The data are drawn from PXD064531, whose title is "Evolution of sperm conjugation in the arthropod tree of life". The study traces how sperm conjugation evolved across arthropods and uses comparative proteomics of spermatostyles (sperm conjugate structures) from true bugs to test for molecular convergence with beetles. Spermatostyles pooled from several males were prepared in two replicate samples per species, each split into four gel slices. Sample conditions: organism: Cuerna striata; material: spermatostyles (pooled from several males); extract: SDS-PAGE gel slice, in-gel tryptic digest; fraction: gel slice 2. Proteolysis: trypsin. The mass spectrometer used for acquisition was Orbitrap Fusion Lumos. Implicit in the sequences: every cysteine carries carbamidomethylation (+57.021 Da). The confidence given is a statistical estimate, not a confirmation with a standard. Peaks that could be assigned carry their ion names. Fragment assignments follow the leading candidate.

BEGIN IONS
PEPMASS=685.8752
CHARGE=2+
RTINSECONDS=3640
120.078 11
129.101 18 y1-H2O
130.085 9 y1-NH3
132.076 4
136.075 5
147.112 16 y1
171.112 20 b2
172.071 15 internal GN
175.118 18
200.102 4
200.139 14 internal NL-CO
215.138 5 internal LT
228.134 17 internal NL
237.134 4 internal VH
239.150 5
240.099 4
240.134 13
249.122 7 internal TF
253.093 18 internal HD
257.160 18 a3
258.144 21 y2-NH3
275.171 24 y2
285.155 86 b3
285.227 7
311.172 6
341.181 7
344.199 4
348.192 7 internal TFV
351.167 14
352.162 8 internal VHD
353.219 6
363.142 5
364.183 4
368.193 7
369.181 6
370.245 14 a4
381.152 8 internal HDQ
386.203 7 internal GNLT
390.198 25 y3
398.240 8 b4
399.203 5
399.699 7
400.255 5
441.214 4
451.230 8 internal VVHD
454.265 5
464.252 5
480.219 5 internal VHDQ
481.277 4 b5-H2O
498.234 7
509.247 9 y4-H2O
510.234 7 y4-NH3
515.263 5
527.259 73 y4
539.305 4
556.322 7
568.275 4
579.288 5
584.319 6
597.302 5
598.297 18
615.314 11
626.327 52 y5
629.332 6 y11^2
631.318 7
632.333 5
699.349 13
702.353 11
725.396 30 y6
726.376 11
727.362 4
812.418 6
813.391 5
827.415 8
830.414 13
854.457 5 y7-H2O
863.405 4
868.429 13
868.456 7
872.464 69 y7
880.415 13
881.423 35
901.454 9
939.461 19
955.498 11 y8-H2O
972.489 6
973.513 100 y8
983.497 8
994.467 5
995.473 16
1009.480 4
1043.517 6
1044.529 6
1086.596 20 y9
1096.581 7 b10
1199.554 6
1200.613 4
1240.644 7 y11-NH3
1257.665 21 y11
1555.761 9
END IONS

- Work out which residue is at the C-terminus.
  Lysine (K).

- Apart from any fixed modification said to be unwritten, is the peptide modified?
  No, there is none to report.

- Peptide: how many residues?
  12 residues long.

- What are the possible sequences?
  IGNLTFVVHDQK
Confidence in the match: 0.99
Runners-up: none found

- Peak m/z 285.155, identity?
  m/z 285.155 is due to b3, that is, the first 3 residues (IGN), charge 1+.

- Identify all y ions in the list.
  y1, y2, y3, y4, y5, y6, y7, y8, y9 and y11.